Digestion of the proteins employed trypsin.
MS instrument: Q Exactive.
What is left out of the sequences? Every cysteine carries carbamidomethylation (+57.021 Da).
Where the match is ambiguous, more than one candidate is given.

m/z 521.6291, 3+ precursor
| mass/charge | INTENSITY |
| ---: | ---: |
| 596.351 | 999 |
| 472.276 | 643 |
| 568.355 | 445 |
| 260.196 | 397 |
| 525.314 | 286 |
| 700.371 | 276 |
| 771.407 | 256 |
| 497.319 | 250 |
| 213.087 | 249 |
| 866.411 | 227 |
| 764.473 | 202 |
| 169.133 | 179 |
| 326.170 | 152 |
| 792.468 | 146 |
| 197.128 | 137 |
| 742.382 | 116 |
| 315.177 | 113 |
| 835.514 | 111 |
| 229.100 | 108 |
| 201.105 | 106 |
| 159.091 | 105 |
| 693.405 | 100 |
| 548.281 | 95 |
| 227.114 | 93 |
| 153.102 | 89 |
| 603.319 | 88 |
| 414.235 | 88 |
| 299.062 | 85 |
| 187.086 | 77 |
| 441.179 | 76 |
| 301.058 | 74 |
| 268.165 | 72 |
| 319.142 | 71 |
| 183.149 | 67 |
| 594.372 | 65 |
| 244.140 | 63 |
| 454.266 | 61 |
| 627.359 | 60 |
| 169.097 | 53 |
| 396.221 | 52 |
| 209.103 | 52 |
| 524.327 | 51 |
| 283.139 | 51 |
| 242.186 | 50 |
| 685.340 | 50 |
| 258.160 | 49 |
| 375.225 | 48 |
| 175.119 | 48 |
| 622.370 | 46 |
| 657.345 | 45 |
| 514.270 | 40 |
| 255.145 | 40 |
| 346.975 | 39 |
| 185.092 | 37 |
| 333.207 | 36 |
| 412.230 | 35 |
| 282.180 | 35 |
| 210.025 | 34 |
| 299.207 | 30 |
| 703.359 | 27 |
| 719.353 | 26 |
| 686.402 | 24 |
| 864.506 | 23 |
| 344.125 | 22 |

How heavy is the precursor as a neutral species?
The calculation (m/z − 1.00728) × 3 returns 1561.865 Da.

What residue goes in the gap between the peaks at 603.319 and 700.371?
A gap of 97.052 fits proline (P), residue mass 97.053.

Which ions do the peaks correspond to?
- 260.196: y(2)
- 375.225: y(3)
- 472.276: y(4)
- 603.319: y(5)
- 700.371: y(6)
- 771.407: y(7)
- 244.140: b(2)
- 315.177: b(3)
- 412.230: b(4)
- 525.314: b(5)
- 596.351: b(6)
- 693.405: b(7)
- 792.468: b(8)
- 242.186: y(2)-H2O
- 454.266: y(4)-H2O
- 227.114: b(2)-NH3
- 497.319: a(5)
- 568.355: a(6)
- 764.473: a(8)
- 169.097: internal AP
- 169.133: internal PV-CO
- 185.092: internal PD-CO
- 197.128: internal PV
- 201.105: internal PM-CO
- 213.087: internal PD
- 229.100: internal PM
- 268.165: internal APV
- 282.180: internal API
- 326.170: internal PDL
- 344.125: internal MPD
- 441.179: internal PMPD

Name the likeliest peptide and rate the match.
- SRAPIAPVAPMPDLK	high, 99%